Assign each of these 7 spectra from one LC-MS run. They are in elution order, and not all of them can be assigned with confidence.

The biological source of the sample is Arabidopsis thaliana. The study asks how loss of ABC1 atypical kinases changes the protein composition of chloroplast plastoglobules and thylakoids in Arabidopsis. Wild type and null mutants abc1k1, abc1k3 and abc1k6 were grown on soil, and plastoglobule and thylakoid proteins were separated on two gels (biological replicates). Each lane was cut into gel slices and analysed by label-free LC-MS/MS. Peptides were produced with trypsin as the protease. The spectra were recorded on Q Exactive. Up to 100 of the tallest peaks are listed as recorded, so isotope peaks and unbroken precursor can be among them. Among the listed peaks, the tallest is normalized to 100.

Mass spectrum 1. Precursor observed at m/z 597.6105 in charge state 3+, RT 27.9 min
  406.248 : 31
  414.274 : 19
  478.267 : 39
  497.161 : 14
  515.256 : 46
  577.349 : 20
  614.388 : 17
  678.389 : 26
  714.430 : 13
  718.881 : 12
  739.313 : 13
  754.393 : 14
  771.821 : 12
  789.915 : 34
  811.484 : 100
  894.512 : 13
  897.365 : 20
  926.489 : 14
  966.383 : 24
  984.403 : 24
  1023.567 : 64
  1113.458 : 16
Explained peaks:
ion	m/z
y4	478.267
y6	678.389
b9	984.403
b9-H2O	966.383
b8	897.365
y5	577.349
y4-CH4SO	414.274
y6-CH4SO	614.388
b10	1113.458
Proposed peptides:
  DTAIHEDDSETVAM(ox)IK (0.90)
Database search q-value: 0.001
Residues the ladder does not order: D1-D8, A13-K16

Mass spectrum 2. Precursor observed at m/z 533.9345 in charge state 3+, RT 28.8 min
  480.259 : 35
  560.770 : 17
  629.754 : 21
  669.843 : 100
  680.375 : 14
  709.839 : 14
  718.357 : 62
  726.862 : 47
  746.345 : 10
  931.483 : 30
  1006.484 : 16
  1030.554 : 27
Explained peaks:
ion	m/z
y12^2	669.843
y13-NH3^2	718.357
y13^2	726.862
y3	480.259
y7	931.483
y8	1030.554
b11^2	560.770
y5	680.375
Proposed peptides:
  FNGGGHVNHSIFWK (0.90)
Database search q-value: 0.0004
Residues the ladder does not order: G3-H6, N8-H9, S10-I11, F12-K14

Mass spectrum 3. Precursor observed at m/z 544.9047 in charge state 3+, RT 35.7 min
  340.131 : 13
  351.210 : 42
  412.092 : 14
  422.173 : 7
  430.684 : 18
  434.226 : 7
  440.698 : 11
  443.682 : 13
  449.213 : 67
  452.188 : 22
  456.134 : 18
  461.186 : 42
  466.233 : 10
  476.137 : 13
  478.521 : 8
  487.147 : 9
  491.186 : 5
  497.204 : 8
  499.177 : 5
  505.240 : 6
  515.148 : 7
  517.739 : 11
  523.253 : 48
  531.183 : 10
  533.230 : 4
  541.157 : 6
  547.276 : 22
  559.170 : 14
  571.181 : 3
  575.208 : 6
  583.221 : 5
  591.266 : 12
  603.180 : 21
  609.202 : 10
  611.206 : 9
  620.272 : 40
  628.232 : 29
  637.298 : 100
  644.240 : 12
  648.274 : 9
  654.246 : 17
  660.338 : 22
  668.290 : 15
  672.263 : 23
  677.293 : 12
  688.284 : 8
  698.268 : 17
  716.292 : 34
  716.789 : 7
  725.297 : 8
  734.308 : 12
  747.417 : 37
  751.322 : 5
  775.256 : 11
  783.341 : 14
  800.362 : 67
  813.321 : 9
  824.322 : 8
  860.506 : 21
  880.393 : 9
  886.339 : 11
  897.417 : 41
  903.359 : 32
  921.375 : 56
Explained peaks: nothing assigned
Proposed peptides: no confident match

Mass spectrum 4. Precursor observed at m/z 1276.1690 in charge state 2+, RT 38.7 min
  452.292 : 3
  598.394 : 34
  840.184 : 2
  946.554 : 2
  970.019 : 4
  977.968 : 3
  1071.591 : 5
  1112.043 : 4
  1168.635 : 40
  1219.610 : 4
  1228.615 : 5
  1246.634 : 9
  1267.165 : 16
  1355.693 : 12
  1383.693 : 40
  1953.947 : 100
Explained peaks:
ion	m/z
b18	1953.947
y12	1168.635
b12	1383.693
y6	598.394
precursor-H2O^2	1267.165
a12	1355.693
b11	1246.634
b11-H2O	1228.615
y11	1071.591
y23^2	1219.610
Proposed peptides:
  ITNGLDFEDKLHPGGPFDPLGLAK (0.60)

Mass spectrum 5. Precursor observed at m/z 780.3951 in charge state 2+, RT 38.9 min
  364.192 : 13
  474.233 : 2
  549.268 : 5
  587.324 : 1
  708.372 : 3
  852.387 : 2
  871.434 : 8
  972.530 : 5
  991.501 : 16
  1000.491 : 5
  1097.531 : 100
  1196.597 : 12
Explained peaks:
ion	m/z
y9	1097.531
b3	364.192
y10	1196.597
y7	871.434
y9^2	549.268
y8	1000.491
y6	708.372
Proposed peptides:
  SYIVPEYSFLDAR (0.90)
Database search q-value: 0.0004
Residues the ladder does not order: S1-I3, S8-R13

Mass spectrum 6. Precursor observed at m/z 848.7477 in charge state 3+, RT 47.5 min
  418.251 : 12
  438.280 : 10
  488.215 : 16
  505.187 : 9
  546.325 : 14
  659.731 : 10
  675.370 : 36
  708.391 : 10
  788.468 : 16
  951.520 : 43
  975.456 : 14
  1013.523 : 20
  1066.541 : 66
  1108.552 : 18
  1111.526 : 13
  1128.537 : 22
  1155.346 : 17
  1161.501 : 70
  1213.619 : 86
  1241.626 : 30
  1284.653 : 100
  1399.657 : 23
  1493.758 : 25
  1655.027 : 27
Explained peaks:
ion	m/z
y11	1284.653
y10	1213.619
b12	1161.501
y9	1066.541
y8	951.520
y6	675.370
y7	788.468
y5	546.325
b10	975.456
Proposed peptides:
  STLNGTDTNAADVAFDYIEQALSK (0.90)
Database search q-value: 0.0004
Residues the ladder does not order: S1-A10, A11-D12, Q20-K24

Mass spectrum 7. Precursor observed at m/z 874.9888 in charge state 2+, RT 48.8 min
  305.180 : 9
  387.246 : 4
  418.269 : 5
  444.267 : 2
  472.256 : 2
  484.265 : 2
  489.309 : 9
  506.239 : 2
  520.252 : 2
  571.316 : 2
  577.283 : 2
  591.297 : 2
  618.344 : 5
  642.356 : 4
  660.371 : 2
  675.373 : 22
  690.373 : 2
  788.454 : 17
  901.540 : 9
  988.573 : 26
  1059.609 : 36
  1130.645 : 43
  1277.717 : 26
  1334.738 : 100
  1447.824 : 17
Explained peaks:
ion	m/z
y14	1334.738
y12	1130.645
y11	1059.609
y13	1277.717
y10	988.573
y7	675.373
y15	1447.824
y8	788.454
y9	901.540
y5	489.309
y3	305.180
y6	618.344
y4	418.269
b5	472.256
a5	444.267
b7	690.373
Proposed peptides:
  VAMIGFAASLLGEALTGK (0.99)
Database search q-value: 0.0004
Residues the ladder does not order: V1-M3, T16-K18